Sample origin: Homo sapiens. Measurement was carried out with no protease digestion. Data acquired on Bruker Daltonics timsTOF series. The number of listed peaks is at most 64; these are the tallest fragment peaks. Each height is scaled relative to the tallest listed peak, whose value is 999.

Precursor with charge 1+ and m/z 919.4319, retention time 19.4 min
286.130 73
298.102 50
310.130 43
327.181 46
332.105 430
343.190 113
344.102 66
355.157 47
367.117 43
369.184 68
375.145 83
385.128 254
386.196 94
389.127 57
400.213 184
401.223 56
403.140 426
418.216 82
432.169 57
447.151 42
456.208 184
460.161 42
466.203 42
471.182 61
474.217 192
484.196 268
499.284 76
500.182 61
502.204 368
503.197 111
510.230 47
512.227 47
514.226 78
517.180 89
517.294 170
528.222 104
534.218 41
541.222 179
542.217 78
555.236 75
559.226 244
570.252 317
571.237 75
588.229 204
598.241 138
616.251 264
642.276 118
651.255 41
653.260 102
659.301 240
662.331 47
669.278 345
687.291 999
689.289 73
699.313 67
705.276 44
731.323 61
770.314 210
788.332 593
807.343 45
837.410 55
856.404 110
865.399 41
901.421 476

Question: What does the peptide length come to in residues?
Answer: The peptide is 10 residues long.

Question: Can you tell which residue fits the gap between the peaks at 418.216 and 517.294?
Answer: A residue mass of 99.068, that of valine (V), matches the observed gap of 99.078.

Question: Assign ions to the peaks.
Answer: 418.216 (y5), 517.294 (y6), 332.105 (b3), 403.140 (b4), 502.204 (b5), 559.226 (b6), 616.251 (b7), 687.291 (b8), 788.332 (b9), 343.190 (y4-H2O), 400.213 (y5-H2O), 499.284 (y6-H2O), 484.196 (b5-H2O), 541.222 (b6-H2O), 598.241 (b7-H2O), 669.278 (b8-H2O), 770.314 (b9-H2O), 375.145 (a4), 474.217 (a5), 901.421 (prec-H2O), 401.223 (y5-H2O isotope), 542.217 (b6-H2O isotope)

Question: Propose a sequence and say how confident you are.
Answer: SEDAVGGATL, firm

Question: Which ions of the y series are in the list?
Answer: y5 and y6.

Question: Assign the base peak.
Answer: m/z 687.291 is b8: the first 8 residues (SEDAVGGA), charge 1+.

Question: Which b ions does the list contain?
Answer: b3, b4, b5, b6, b7, b8 and b9.

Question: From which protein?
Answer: Protein deacetylase HDAC6 (HDAC6, Q9UBN7), residues 967 to 976.